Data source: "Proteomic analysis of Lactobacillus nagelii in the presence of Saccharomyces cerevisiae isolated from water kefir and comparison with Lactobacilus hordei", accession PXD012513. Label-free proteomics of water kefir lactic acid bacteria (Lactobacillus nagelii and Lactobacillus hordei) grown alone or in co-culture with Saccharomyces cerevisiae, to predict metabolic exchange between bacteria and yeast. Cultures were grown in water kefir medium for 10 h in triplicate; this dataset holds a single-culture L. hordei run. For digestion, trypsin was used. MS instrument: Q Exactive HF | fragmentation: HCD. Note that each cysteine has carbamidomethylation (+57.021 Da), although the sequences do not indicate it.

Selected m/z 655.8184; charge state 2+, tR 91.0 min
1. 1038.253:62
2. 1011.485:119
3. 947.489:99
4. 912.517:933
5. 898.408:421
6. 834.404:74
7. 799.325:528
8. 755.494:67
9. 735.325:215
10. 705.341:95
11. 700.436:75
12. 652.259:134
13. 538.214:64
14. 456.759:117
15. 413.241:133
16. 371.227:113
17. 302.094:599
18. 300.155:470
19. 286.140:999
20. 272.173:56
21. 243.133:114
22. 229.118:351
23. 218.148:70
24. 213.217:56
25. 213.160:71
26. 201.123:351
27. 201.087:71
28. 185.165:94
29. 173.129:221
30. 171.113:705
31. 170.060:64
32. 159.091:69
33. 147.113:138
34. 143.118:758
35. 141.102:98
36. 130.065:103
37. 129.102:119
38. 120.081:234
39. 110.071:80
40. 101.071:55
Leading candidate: GIELVFNDM(ox)EK, 0.99
Modified residues: oxidation on M9; Molecular formula: C57H91N13O20S; Monoisotopic mass: 1309.6224 Da; Share of listed intensity explained: 46%; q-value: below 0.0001; Source protein: Protein GrpE (grpE, A0A3Q8CCC1); Taxon: Liquorilactobacillus hordei; Precursor neutral mass: 1309.622 Da; Residues the ladder does not order: G1-I2, D8-E10
Fragment ions: 120.08 imm. F; 129.10 y1-H2O; 143.12 a2; 147.11 y1; 171.11 b2; 185.17 int(LV-CO); 213.16 int(LV); 243.13 int(IE); 300.16 b3; 413.24 b4; 538.21 y4; 652.26 y5; 799.33 y6; 834.40 y7-CH4SO; 898.41 y7; 947.49 y8-CH4SO; 1011.49 y8